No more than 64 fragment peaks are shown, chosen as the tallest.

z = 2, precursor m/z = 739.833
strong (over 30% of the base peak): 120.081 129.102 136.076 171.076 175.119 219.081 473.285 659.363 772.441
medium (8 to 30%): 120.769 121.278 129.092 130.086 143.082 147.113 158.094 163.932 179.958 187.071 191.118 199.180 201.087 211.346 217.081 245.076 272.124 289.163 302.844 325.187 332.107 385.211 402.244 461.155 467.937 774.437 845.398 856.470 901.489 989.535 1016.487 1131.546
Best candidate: DMTDDEIWALNR
Confidence in the match: confident
PTMs: none
Chemical formula: C62H95N17O23S
Monoisotopic mass: 1477.6507 Da
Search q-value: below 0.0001
Protein: Pyruvate dehydrogenase E1 component (aceE, B4F0Y8)
Residues: 352-363
Ion assignments: 158.094 = y1-NH3, 175.119 = y1, 219.081 = a2, 289.163 = y2, 332.107 = int TDD, 402.244 = y3, 461.155 = int TDDE, 473.285 = y4, 659.363 = y5, 772.441 = y6, 901.489 = y7, 1131.546 = y9

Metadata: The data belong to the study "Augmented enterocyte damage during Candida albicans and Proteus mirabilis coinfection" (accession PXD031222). The study's record names Candida albicans and Proteus mirabilis HI4320. Protease: trypsin. Instrument: Q Exactive HF.